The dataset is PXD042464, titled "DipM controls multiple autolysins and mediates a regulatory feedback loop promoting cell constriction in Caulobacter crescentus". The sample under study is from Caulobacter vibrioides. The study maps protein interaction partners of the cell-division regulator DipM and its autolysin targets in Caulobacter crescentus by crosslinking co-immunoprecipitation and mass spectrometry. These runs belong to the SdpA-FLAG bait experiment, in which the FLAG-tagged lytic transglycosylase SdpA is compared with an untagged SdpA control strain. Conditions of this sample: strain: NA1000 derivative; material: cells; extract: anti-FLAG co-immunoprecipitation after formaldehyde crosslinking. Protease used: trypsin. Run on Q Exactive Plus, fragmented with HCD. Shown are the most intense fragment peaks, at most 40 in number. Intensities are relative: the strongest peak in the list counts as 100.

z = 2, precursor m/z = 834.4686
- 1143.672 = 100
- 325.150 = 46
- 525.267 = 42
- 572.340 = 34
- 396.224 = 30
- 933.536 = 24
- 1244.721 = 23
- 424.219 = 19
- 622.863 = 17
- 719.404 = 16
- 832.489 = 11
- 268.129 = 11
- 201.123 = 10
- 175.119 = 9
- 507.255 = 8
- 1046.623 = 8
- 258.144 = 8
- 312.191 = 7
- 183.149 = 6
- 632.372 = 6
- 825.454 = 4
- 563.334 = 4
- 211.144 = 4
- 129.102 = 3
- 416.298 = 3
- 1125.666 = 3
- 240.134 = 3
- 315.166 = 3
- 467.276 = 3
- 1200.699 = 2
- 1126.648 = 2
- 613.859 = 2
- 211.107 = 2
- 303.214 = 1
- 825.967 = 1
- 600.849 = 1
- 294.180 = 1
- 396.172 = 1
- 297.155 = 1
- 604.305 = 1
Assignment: LN[Ammonia-loss]GGVTPLTLSSELKR (leaning, 70%)
Peak labels:
175.119: y1
183.149: internal PL-CO
201.123: internal VT
211.107: b2
211.144: internal PL
240.134: a3
258.144: internal GVT
268.129: b3
294.180: internal TPL-H2O
297.155: a4
303.214: y2
312.191: internal TPL
315.166: internal GGVT
325.150: b4
396.224: a5
416.298: y3
424.219: b5
467.276: y8²⁺
507.255: b6-H2O
525.267: b6
563.334: y10-H2O²⁺
572.340: y10²⁺
604.305: b7-H2O
613.859: y11-H2O²⁺
622.863: y11²⁺
632.372: y5
719.404: y6
832.489: y7
933.536: y8
1046.623: y9
1125.666: y10-H2O
1126.648: y10-NH3
1143.672: y10
1244.721: y11